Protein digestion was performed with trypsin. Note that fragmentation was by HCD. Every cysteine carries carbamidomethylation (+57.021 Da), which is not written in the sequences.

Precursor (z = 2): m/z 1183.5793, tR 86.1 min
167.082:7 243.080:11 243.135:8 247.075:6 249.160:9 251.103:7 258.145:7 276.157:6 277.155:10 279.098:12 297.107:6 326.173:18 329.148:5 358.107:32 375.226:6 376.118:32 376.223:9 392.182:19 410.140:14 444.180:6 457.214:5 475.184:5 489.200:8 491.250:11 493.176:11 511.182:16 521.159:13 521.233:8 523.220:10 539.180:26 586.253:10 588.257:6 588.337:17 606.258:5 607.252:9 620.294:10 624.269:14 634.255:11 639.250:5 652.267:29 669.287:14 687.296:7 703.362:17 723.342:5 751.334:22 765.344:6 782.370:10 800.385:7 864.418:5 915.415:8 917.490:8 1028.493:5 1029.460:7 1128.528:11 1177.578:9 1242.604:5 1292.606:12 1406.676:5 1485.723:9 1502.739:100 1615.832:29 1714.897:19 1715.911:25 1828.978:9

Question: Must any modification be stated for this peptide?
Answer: No, there is none to report.

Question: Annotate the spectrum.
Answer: 276.157 -> y2 +EK, 375.226 -> y3 +V, 588.337 -> y5 +NV, 703.362 -> y6 +D, 917.490 -> y8 +TI, 1177.578 -> y10 +ME, 1292.606 -> y11 +D, 1502.739 -> y13 +PI, 1615.832 -> y14 +L, 1714.897 -> y15 +V, 376.118 -> b3 +EMD, 539.180 -> b4 +Y, 652.267 -> b5 +I, 751.334 -> b6 +V, 864.418 -> b7 +L, 258.145 -> y2-H2O, 1485.723 -> y13-NH3, 243.080 -> b2-H2O, 358.107 -> b3-H2O, 634.255 -> b5-H2O, 624.269 -> a5, 723.342 -> a6, 247.075 -> int(MD), 249.160 -> int(YI-CO), 251.103 -> int(DY-CO), 277.155 -> int(YI), 279.098 -> int(DY), 326.173 -> int(PID), 329.148 -> int(DNV), 376.223 -> int(YIV), 392.182 -> int(DYI), 410.140 -> int(MDY), 457.214 -> int(PIDM), 489.200 -> int(IDME), 491.250 -> int(DYIV), 523.220 -> int(MDYI), 586.253 -> int(PIDME), 1715.911 -> y15 iso1

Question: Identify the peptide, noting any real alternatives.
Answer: EMDYIVLPIDMETIDNVVEK
Assignment confidence: 99%

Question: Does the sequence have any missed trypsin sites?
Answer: None present.